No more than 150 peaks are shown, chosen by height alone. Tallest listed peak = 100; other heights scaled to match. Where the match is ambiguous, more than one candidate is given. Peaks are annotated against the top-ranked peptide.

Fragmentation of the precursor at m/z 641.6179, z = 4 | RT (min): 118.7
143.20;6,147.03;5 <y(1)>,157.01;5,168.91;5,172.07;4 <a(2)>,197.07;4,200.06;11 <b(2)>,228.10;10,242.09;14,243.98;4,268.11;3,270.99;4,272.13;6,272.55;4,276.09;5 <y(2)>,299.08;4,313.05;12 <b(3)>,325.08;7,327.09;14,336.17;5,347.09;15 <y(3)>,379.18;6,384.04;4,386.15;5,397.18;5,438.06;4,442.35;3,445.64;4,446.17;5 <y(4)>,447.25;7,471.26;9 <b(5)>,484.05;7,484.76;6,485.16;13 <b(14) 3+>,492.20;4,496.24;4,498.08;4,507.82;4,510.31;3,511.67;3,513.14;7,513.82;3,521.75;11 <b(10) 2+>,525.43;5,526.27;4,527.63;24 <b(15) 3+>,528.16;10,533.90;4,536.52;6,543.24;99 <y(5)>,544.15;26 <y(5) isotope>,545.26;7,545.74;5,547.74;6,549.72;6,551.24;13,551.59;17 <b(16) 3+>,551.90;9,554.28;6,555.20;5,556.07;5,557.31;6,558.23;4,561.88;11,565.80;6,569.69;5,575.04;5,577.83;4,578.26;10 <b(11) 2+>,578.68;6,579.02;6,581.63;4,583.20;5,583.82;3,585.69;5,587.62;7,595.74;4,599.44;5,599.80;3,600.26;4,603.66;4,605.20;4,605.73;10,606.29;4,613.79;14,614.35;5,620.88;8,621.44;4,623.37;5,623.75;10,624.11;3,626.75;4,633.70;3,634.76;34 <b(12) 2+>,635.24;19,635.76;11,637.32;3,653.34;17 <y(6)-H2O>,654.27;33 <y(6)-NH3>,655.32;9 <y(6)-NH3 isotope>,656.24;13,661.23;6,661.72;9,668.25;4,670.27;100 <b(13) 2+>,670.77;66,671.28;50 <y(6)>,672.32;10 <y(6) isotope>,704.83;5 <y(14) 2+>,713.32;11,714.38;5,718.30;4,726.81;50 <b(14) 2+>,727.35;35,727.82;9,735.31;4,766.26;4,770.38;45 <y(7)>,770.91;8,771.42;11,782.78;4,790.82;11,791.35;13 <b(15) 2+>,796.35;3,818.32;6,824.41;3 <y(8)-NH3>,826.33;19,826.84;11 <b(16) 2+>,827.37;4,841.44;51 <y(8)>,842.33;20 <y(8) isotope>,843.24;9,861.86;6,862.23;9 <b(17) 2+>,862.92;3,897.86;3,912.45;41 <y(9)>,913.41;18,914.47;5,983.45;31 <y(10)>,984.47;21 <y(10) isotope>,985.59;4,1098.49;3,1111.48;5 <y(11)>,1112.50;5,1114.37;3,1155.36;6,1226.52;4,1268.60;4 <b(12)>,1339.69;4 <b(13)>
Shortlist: {"KALSAKDAQELLAIQAAAVQPVAEK": "almost certain, 99%"}
PTMs: none; Calculated mass: 2562.4381 Da; Precursor mass error: +1.7 ppm; Matched intensity: 52%; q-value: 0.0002; From protein: Phasin (phaP1, Q0KBV4); Protein's organism: Cupriavidus necator

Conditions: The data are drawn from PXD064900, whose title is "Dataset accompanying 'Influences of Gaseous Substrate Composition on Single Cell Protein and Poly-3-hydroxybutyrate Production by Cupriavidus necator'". Species: Cupriavidus necator H16. Conditions of this sample: strain: H16 (ATCC 17699); material: cell pellet; medium: defined minimal medium DSM 55 modified. Digest: trypsin. Tandem mass spectra were obtained on Orbitrap Fusion Lumos. Expect fragment mass errors of up to 0.5 m/z.